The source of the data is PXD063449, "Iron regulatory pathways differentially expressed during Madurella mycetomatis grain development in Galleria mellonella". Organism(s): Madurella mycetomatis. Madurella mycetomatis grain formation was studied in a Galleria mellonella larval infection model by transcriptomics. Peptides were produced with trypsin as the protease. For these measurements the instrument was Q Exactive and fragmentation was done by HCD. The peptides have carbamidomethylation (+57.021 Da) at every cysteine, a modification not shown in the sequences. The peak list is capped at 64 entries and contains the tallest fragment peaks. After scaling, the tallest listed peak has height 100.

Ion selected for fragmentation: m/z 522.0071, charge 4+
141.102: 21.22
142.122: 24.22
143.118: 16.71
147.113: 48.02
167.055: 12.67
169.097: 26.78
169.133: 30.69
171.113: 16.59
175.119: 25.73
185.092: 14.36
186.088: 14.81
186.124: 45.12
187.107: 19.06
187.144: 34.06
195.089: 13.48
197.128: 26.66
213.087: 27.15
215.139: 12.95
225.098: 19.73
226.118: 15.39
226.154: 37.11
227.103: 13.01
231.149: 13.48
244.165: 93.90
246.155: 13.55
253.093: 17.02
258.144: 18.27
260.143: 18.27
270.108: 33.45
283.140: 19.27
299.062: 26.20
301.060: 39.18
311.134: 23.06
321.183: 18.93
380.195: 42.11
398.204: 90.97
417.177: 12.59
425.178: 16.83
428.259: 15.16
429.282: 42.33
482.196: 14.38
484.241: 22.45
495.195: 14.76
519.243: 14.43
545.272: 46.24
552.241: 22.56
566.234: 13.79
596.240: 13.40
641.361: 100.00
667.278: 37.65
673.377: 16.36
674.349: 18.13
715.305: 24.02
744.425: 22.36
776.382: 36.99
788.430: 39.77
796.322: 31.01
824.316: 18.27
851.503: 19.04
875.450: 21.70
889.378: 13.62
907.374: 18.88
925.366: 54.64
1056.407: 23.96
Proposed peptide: ITADHGNAEEMKFPDGKPK
Reliability: 0.90
Formula: C90H141N25O30S; Monoisotopic mass: 2083.9997 Da; Explained intensity: 35%; Bond coverage: 6 of 18; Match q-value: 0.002; Protein's organism: Madurella mycetomatis; Precursor neutral mass: 2083.999 Da; Termini: one end was not made by the enzyme; Order not fixed by the main ion series: I1-T2, A3-K12, P14-D15, G16-K17
Explained peaks:
147.113 → y1
244.165 → y2
429.282 → y4
641.361 → y6
321.183 → y6++
788.430 → y7
215.139 → b2
226.154 → y2-H2O
197.128 → b2-H2O
187.144 → a2
270.108 → internal PDG
398.204 → internal PDGK
417.177 → internal FPDG
425.178 → internal TADH